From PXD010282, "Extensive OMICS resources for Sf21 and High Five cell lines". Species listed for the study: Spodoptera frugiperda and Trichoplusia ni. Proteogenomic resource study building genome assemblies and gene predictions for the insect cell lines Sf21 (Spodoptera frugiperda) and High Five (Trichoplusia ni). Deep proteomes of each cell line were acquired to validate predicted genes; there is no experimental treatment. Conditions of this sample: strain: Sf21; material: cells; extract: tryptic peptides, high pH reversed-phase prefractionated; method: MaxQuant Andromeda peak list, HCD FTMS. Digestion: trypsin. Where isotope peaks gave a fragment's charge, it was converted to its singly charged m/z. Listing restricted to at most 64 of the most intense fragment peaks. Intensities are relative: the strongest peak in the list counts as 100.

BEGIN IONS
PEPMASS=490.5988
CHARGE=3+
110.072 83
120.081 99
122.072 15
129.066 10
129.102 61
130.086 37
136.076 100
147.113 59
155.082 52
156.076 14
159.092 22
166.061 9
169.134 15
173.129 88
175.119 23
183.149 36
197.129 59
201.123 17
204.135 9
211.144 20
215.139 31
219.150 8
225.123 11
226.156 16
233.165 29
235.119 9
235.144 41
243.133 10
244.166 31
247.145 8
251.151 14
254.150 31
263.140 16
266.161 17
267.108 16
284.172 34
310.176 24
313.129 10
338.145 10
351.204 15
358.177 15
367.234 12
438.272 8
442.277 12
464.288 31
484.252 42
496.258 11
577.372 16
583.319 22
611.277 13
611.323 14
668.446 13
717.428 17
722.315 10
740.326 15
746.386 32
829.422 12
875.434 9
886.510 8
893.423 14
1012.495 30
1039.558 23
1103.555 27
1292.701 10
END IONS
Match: IPGVPIM(ox)YVAEHK 0.99
Modified residues: oxidation on M7
Mass error: -0.2 ppm
Intensity explained: 48%
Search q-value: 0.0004
Measured neutral mass: 1468.775 Da
Stretches of unproven order: I1-P2, G3-V4, A10-E11
Marked peaks:
immonium H	110.072
y1-H2O	129.102
y1-NH3	130.086
immonium Y	136.076
y1	147.113
a2	183.149
b2	211.144
PGV internal	254.150
y2-H2O	266.161
y2	284.172
AEH internal	338.145
PGVP internal	351.204
PIM(ox) internal	358.177
b4	367.234
b5	464.288
y4	484.252
b6	577.372
y5	583.319
PGVPIM(ox) internal	611.323
y6	746.386
y7-CH4SO	829.422
y7	893.423
b10-H2O	1039.558
y9	1103.555
y12-CH4SO	1292.701